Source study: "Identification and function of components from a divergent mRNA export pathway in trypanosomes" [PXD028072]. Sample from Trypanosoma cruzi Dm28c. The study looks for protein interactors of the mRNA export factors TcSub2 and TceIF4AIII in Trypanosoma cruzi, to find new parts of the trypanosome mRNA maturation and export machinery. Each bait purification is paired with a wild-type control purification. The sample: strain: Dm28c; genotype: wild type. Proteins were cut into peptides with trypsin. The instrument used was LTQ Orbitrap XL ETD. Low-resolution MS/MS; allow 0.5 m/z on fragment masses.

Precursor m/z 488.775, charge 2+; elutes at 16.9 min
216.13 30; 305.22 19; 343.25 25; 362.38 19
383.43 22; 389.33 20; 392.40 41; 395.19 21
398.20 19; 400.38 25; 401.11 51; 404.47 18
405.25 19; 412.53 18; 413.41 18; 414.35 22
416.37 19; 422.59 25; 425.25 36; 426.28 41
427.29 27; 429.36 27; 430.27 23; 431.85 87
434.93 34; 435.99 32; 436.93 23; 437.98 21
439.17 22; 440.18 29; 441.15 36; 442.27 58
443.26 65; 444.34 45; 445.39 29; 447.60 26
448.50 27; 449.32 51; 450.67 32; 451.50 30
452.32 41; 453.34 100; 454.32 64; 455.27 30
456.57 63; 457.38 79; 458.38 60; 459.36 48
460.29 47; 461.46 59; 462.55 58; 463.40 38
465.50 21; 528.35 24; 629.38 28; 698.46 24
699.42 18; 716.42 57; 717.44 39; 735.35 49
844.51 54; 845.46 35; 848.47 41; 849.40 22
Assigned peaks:
457.38,b4
716.42,b7
844.51,b8
449.32,y4
735.35,y7
848.47,y8
845.46,b8 iso1
440.18,b4-NH3
629.38,b6
528.35,b5
698.46,b7-H2O
849.40,y8 iso1
Candidate: KLNTATSKN
Est. probability: 99%
Share of listed intensity explained: 21%; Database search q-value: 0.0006; Protein match: Ribosomal protein S19 (TCDM_13966, V5DM12); Residues whose order the peaks leave open: N3-T4